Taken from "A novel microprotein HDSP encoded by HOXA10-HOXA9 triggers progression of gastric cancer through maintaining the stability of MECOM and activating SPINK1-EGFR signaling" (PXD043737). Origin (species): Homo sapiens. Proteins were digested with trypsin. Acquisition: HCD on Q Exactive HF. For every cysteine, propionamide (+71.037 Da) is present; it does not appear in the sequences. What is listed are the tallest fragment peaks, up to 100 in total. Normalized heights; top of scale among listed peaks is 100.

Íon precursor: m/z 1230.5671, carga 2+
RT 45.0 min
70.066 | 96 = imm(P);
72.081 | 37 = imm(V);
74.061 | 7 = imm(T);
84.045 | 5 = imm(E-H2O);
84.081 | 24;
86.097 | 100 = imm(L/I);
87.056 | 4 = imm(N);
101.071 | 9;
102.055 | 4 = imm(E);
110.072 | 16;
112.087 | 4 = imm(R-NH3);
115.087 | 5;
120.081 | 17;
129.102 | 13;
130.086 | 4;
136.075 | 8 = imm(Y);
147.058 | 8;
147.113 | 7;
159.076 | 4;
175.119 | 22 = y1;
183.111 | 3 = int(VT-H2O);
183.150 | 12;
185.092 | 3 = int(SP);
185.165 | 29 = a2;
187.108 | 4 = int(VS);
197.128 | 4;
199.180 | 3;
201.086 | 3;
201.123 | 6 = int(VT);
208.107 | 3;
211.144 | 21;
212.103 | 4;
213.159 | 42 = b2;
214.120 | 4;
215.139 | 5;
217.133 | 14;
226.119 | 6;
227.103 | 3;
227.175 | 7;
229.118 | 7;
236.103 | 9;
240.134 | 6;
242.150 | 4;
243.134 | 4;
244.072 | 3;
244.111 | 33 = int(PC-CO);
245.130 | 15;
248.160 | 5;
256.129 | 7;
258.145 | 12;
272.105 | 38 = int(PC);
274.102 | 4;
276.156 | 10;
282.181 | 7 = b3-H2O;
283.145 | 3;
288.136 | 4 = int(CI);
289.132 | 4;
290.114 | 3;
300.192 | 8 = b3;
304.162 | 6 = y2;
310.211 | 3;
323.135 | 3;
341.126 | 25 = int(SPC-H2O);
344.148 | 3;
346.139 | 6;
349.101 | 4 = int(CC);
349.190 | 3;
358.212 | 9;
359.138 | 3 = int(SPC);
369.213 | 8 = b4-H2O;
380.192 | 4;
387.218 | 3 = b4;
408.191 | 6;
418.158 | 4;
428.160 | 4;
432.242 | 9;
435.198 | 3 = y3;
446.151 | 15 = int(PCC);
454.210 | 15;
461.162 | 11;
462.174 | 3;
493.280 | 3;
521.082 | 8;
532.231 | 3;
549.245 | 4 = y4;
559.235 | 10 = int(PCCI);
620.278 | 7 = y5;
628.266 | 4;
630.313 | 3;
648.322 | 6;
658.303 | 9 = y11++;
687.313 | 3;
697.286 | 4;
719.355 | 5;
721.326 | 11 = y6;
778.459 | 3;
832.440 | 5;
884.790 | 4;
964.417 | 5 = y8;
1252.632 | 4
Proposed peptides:
1) LVSSPCCIVTSTYGWTANMER, 99%
Elemental formula: C105H166N28O34S3 | Share of listed intensity explained: 57% | Bonds covered: 11 of 20 | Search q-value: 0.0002 | Taxon: Homo sapiens | Measured neutral mass: 2459.120 Da